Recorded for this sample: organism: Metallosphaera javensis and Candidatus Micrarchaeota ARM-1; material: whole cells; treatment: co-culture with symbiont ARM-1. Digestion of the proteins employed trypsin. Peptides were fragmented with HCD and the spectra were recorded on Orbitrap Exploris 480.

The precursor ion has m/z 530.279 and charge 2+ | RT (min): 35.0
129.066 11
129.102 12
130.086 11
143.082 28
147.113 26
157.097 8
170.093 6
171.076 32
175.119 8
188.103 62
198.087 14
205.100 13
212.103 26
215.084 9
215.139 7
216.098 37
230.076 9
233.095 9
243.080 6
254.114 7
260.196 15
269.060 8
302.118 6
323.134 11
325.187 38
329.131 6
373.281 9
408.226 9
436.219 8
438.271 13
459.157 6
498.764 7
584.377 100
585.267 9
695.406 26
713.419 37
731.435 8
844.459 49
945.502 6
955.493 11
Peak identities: 147.113: y1 +K; 260.196: y2 +L; 373.281: y3 +L; 584.377: y5 +PN; 713.419: y6 +E; 844.459: y7 +M; 945.502: y8 +T; 216.098: b2 +NT; 129.102: y1-H2O; 130.086: y1-NH3; 695.406: y6-H2O; 198.087: b2-H2O; 329.131: b3-H2O; 459.157: b4-NH3; 188.103: a2; 205.100: int TM-CO; 212.103: int PN; 215.084: int TM-H2O; 233.095: int TM; 325.187: int PNL; 438.271: int PNLL
Sequences that fit:
* NTMEPNLLK - 0.99
Modifications: none | Chemical formula: C45H78N12O15S | Theoretical neutral mass: 1058.5430 Da | Cleavages seen: 7 of 8 | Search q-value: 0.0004 | Precursor neutral mass: 1058.543 Da | Order not fixed by the main ion series: P5-N6